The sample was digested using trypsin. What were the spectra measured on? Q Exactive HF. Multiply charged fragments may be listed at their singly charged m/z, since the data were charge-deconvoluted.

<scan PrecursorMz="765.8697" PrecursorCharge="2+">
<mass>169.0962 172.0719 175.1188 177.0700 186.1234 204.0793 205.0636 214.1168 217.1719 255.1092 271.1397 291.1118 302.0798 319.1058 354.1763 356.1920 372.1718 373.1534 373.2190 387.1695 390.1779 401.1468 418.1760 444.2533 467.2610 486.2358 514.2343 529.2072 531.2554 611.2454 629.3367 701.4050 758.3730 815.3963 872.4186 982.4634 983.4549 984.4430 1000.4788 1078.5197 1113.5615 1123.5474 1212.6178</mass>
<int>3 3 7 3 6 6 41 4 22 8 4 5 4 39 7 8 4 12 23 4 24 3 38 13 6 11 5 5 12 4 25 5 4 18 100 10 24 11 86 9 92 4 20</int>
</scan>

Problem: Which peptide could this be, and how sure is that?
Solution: M(ox)GNVLQGGEGQAPTR
Confidence in the match: confident, 99%

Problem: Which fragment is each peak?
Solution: 169.0962 = int(AP), 172.0719 = int(GN), 175.1188 = y1, 177.0700 = a2, 186.1234 = int(NV-CO), 205.0636 = b2, 214.1168 = int(NV), 255.1092 = b3-CH4SO, 271.1397 = int(GNV), 291.1118 = a3, 302.0798 = b3-NH3, 319.1058 = b3, 354.1763 = b4-CH4SO, 356.1920 = y3-NH3, 373.2190 = y3, 390.1779 = a4, 401.1468 = b4-NH3, 418.1760 = b4, 444.2533 = y4, 467.2610 = b5-CH4SO, 514.2343 = b5-NH3, 531.2554 = b5, 629.3367 = y6, 758.3730 = y7, 815.3963 = y8, 872.4186 = y9, 982.4634 = y10-H2O, 983.4549 = y10-NH3, 1000.4788 = y10, 1113.5615 = y11, 1212.6178 = y12

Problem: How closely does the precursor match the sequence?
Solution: Calculated m/z 765.8701 implies an error of -0.5 ppm.

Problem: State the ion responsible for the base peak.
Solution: The m/z 872.4186 peak is y9, meaning the last 9 residues (GGEGQAPTR), charge 1+.

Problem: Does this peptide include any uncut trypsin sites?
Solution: Missed cleavages: none.